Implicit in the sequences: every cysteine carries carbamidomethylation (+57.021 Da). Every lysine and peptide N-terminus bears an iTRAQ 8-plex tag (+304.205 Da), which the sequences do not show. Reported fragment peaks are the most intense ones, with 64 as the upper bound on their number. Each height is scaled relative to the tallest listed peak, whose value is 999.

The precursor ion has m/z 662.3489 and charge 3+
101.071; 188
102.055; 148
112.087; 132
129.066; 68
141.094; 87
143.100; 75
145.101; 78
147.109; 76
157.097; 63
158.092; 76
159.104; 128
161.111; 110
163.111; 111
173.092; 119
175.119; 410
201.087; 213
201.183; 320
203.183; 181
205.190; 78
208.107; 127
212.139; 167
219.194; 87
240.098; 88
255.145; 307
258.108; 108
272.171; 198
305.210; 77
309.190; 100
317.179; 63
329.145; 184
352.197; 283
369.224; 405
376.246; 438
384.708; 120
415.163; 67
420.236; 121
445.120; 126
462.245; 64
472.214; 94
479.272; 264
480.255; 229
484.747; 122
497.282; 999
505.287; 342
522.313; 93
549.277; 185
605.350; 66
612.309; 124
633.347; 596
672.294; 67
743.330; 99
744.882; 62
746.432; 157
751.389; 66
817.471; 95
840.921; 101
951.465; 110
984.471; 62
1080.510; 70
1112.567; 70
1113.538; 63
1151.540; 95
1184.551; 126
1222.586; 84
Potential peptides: {"AEQLAAEAERDQPPR": "99%"}
Modified residues: only the fixed ones | Elemental formula: C76[13C]7H137N26[15N]O29 | Error: -1.6 ppm | Matched intensity: 67% | Protein match: Pre-mRNA-splicing factor SYF1 (Xab2, Q99PK0) | Residues: 776-790 | Observed mass: 1984.025 Da | Order not shown by the fragments: A6-E7, A8-E9
Fragment ions:
- 497.282: y4
- 633.347: b3
- 376.246: b1
- 175.119: y1
- 369.224: y3
- 505.287: b2
- 255.145: y2-NH3
- 352.197: y3-NH3
- 479.272: y4-H2O
- 480.255: y4-NH3
- 201.087: internal AE
- 272.171: y2
- 101.071: imm. Q
- 746.432: b4
- 102.055: imm. E
- 112.087: imm. R-NH3
- 612.309: y5
- 484.747: y8^2
- 384.708: y6^2
- 173.092: internal AE-CO
- 951.465: y8-NH3
- 258.108: internal EQ
- 817.471: b5
- 1151.540: y10-NH3
- 472.214: internal AERD
- 240.098: internal EQ-H2O
- 1222.586: y11-NH3
- 305.210: tag ion
- 158.092: y1-NH3
- 1080.510: y9-NH3
- 751.389: y6-NH3
- 605.350: a3
- 744.882: b11^2

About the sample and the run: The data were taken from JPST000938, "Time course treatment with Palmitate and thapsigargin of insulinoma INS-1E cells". Sampled organism(s): Rattus rattus. The sample: material: INS-1E insulinoma cells; strain: INS-1E. The proteins were cleaved with trypsin. Instrument used: LTQ Orbitrap Velos. Fragmentation used: HCD.